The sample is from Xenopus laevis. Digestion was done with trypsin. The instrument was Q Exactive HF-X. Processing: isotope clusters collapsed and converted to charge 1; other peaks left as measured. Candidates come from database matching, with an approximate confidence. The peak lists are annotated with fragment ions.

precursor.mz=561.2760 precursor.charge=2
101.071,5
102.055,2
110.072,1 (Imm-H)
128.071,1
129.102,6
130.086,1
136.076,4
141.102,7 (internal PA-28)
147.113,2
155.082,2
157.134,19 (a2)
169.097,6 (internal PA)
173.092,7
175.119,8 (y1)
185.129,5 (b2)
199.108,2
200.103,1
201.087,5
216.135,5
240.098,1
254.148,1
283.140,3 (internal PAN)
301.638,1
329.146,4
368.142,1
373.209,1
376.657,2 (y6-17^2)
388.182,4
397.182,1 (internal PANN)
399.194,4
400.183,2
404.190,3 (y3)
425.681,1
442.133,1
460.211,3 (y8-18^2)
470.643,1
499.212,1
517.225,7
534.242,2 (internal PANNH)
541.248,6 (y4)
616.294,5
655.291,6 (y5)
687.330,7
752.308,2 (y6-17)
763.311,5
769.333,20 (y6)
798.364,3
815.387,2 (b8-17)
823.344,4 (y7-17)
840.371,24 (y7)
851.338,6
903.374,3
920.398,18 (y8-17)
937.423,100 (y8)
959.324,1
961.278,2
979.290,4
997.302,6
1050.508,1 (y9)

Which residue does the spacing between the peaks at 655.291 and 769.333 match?
The spacing comes out at 114.042. That corresponds to asparagine (N), residue mass 114.043.

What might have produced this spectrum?
ALPANNHNDR, 99%

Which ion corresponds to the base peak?
Ion y8 is the peak at m/z 937.423: the last 8 residues (PANNHNDR), charge 1+.

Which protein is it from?
Vitronectin (vtn.L, C5H606), residues 234 to 243; the same sequence is also encoded elsewhere (other genes: 1).

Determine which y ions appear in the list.
y1, y3, y4, y5, y6, y7, y8 and y9.

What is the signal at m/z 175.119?
m/z 175.119 corresponds to y1, i.e. the last residue (R), charge 1+.